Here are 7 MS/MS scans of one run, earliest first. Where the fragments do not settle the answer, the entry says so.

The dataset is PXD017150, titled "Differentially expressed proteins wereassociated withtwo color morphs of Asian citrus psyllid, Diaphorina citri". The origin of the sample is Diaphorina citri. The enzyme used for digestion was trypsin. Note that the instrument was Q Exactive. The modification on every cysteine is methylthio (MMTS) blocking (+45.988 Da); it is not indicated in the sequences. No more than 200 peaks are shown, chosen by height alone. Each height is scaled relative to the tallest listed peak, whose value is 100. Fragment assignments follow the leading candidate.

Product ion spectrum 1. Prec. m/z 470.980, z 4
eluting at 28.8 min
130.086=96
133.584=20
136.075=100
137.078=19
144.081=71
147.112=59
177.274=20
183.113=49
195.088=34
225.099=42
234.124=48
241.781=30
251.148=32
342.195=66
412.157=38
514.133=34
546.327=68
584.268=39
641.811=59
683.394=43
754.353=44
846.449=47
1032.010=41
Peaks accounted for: y(1) +K at 147.112, y(5) at 546.327, y(6) +H at 683.394, y(6)(2+) at 342.195, y(7) +Y at 846.449, y(11)(2+) at 641.811, y(1)-NH3 at 130.086, internal HG at 195.088, internal SH at 225.099, Y immonium at 136.075, Y immonium 13C at 137.078
Rank 1: LNFSHGSYEYHGQTIK
Estimated confidence: 90%

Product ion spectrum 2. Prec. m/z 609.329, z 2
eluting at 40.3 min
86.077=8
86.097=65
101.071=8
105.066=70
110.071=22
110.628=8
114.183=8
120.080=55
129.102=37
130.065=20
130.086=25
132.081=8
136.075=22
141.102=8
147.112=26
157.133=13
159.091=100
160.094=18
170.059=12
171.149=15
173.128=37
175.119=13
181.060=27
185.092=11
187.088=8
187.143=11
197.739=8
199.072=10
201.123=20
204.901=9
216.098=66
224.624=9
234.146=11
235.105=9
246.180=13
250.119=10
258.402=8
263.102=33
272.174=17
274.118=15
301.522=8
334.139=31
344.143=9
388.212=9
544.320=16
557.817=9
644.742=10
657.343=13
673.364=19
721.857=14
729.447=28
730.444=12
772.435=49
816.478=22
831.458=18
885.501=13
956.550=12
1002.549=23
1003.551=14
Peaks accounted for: y(1) +K at 147.112, y(2) +S at 234.146, y(7) at 729.447, y(8) +S at 816.478, y(9) +W at 1002.549, b(2) +SQ at 216.098, y(1)-H2O at 129.102, y(1)-NH3 at 130.086, y(5)-H2O(2+) at 272.174, b(2)-NH3 at 199.072, L/I immonium at 86.097, Q immonium at 101.071, W immonium at 159.091, W immonium 13C at 160.094, y(7) 13C at 730.444, y(9) 13C at 1003.551
Rank 1: SQWSPALTISK
Estimated confidence: 75%

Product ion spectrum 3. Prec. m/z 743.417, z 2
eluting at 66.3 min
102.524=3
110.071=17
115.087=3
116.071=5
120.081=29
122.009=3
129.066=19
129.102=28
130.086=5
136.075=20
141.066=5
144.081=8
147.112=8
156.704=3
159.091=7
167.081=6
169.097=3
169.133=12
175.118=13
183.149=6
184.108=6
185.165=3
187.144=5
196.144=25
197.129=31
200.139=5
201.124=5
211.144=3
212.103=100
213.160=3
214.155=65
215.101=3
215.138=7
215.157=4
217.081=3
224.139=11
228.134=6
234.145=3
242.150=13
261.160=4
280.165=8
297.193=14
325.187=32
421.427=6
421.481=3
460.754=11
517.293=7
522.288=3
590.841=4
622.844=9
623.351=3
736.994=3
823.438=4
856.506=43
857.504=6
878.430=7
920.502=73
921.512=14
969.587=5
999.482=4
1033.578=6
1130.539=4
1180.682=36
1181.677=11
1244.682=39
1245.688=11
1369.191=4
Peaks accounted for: y(1) +R at 175.118, y(7) at 920.502, y(7)(2+) at 460.754, y(8) +I at 1033.578, y(8)(2+) at 517.293, y(10) +PN at 1244.682, y(10)(2+) at 622.844, b(2) +QI at 242.150, y(7)-CH4SO at 856.506, y(8)-CH4SO at 969.587, y(10)-CH4SO at 1180.682, y(10)-CH4SO(2+) at 590.841, b(2)-H2O at 224.139, a(2) at 214.155, internal IPN at 325.187, F immonium at 120.081, a(2) 13C at 215.157, y(10)(2+) 13C at 623.351, y(7)-CH4SO 13C at 857.504, y(7) 13C at 921.512, y(10)-CH4SO 13C at 1181.677, y(10) 13C at 1245.688
Rank 1: QIPNIPFQM(ox)LLR
Estimated confidence: 90%

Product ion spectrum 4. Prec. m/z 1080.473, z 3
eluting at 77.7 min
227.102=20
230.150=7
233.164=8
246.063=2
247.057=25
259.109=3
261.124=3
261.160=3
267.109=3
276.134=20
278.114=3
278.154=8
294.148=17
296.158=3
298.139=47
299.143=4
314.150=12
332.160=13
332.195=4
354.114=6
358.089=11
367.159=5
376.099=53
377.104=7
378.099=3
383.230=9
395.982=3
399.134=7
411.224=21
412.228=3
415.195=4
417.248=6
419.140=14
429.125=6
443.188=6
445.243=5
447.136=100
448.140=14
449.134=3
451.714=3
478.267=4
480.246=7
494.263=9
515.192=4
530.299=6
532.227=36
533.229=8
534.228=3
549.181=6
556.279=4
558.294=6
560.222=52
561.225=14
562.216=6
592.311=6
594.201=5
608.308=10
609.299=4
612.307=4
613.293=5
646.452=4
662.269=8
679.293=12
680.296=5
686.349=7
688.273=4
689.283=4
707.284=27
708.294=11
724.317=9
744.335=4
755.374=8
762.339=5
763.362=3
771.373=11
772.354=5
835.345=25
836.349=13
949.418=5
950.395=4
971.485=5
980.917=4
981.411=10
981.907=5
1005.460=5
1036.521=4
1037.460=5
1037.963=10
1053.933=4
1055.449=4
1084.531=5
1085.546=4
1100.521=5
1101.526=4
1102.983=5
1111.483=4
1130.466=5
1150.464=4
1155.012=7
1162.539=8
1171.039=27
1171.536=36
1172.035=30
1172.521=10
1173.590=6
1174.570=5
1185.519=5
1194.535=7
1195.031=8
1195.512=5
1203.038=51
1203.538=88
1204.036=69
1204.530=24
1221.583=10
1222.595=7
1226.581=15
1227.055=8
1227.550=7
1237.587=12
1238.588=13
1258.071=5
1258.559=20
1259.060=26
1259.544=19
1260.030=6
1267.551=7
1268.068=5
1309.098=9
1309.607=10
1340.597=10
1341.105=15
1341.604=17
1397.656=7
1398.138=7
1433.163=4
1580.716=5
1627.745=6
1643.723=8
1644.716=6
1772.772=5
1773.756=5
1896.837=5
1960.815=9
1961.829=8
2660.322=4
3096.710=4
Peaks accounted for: y(2) +M(ox)K at 294.148, y(4) +SI at 494.263, y(5) +N at 608.308, y(6) +Y at 771.373, y(8) +TV at 971.485, y(9) +E at 1100.521, y(10) +H at 1237.587, y(14) at 1643.723, y(15) +E at 1772.772, y(17) +GM at 1960.815, y(17)(2+) at 980.917, y(18)(2+) +L at 1037.460, y(21)(2+) +PSF at 1203.038, y(23)(2+) +FQ at 1340.597, b(2) +CP at 247.057, b(3) +E at 376.099, b(4) +A at 447.136, b(5) +L at 560.222, b(6) +F at 707.284, b(7) +Q at 835.345, y(2)-CH4SO at 230.150, y(10)-CH4SO at 1173.590, y(17)-CH4SO at 1896.837, y(18)-CH4SO(2+) at 1005.460, y(21)-CH4SO(2+) at 1171.039, y(22)-H2O(2+) at 1258.071, y(22)-NH3(2+) at 1258.559, b(3)-H2O at 358.089, b(4)-H2O at 429.125, a(4) at 419.140, a(5) at 532.227, a(6) at 679.293, internal PE at 227.102, internal LF-CO at 233.164, internal IM(ox) at 261.124, internal LF at 261.160, internal HE at 267.109, internal FQ at 276.134, internal YN at 278.114, internal PEA at 298.139, internal PSF-H2O at 314.150, internal PSF at 332.160, internal ALF at 332.195, internal PEAL at 411.224, internal PSFL at 445.243, internal PEALF at 558.294, internal PEALFQ at 686.349, internal PEA 13C at 299.143, b(3) 13C at 377.104, internal PEAL 13C at 412.228, b(4) 13C at 448.140, a(5) 13C at 533.229, a(5) 13C2 at 534.228, b(5) 13C at 561.225, a(6) 13C at 680.296, b(6) 13C at 708.294, b(7) 13C at 836.349, y(17)(2+) 13C at 981.411, y(17)(2+) 13C2 at 981.907, y(18)(2+) 13C at 1037.963, y(9) 13C at 1101.526, y(21)-CH4SO(2+) 13C at 1171.536, y(21)-CH4SO(2+) 13C2 at 1172.035, y(21)(2+) 13C at 1203.538, y(21)(2+) 13C2 at 1204.036, y(21)(2+) 13C3 at 1204.530, y(10) 13C at 1238.588, y(22)-NH3(2+) 13C at 1259.060, y(23)(2+) 13C at 1341.105, y(23)(2+) 13C2 at 1341.604, y(14) 13C at 1644.716, y(17) 13C at 1961.829
Rank 1: CPEALFQPSFLGMESCGIHETVYNSIM(ox)K
Estimated confidence: 99%

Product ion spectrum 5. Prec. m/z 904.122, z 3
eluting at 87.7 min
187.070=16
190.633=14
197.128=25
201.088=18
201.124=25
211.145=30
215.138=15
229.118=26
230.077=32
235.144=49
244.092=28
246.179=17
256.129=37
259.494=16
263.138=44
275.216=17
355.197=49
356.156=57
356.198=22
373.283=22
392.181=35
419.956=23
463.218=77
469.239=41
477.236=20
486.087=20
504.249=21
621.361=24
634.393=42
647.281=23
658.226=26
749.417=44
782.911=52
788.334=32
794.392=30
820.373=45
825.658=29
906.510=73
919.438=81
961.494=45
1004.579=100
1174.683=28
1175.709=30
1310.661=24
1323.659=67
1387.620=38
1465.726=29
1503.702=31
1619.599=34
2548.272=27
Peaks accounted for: y(2) +VK at 246.179, y(5) +QFL at 634.393, y(6) +D at 749.417, y(9) +VGV at 1004.579, y(11) +GL at 1174.683, y(12) +C at 1323.659, b(2) +YV at 263.138, b(3) +E at 392.181, b(4) +A at 463.218, b(7) +IED at 820.373, b(8) +V at 919.438, a(2) at 235.144, internal PSGN at 356.156, internal PSGNI at 469.239
Rank 1: YVEAIEDVPSGNICGLVGVDQFLVK
Estimated confidence: 90%

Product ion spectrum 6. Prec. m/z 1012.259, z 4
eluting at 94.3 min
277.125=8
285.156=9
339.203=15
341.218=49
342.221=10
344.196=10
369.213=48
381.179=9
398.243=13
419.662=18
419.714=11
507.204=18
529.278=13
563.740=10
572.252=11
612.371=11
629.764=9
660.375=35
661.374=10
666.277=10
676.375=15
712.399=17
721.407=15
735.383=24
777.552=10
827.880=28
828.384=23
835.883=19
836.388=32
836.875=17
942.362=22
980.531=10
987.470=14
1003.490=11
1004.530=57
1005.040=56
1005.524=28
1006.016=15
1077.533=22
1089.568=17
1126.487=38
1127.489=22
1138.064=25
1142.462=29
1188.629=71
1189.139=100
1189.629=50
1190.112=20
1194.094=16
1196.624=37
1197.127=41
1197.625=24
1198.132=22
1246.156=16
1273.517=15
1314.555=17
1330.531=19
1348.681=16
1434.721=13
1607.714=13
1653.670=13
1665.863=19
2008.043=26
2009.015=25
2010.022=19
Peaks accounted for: y(6) at 660.375, y(9)(3+) +NLK at 339.203, y(17) at 2008.043, y(17)(2+) at 1004.530, y(19)(2+) +GI at 1089.568, y(21)(2+) +PT at 1188.629, b(8) at 942.362, b(9)(2+) +A at 507.204, b(10) +I at 1126.487, b(10)(2+) at 563.740, b(11) +M(ox) at 1273.517, b(12) +G at 1330.531, b(15)(2+) +LNL at 835.883, y(30)-H2O(2+) at 1665.863, internal GLN at 285.156, internal LNL at 341.218, internal PFV at 344.196, internal LPTG at 369.213, internal GLNL at 398.243, internal LNL 13C at 342.221, y(6) 13C at 661.374, b(15)(2+) 13C at 836.388, y(17)(2+) 13C at 1005.040, b(10) 13C at 1127.489, y(21)(2+) 13C at 1189.139
Rank 1: HLDNMSDEAIM(ox)GLNLPTGIPFVYELDENLKPVVSMK
Estimated confidence: 90%

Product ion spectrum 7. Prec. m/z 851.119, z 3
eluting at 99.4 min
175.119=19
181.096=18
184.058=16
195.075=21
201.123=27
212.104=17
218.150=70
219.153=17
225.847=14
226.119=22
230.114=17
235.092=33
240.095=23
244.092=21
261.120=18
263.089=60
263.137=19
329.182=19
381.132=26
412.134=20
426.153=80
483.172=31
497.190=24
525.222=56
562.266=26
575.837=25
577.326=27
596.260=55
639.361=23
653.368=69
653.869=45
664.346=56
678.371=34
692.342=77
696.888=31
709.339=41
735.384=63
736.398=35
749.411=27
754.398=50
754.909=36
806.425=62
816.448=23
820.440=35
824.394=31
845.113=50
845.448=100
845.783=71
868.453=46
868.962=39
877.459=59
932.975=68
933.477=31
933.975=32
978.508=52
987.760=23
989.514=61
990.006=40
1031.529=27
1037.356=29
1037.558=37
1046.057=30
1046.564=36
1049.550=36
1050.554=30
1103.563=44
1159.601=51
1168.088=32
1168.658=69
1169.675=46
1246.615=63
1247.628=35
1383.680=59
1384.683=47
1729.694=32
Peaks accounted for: y(2) +AK at 218.150, y(7) at 816.448, y(11) at 1246.615, y(12) +H at 1383.680, y(12)(2+) at 692.342, b(11)(2+) at 653.368, b(12)(2+) +S at 696.888, b(13)(2+) +D at 754.398, b(15)(2+) +LD at 868.453, b(16)(2+) +E at 932.975, b(17)(2+) +L at 989.514, b(18)(2+) +L at 1046.057, y(2)-NH3 at 201.123, y(3)-H2O at 329.182, b(10)-H2O(2+) at 575.837, p-H2O(3+) at 845.113, p-NH3(3+) at 845.448, internal QT-H2O at 212.104, internal QT at 230.114, internal NE at 244.092, y(2) 13C at 219.153, b(11)(2+) 13C at 653.869, p-NH3(3+) 13C at 845.783, b(15)(2+) 13C at 868.962, b(16)(2+) 13C at 933.477, b(16)(2+) 13C2 at 933.975, b(18)(2+) 13C at 1046.564, y(11) 13C at 1247.628, y(12) 13C at 1384.683
Rank 1: RKLEGELQTLHSDLDELLNEAK
Estimated confidence: 90%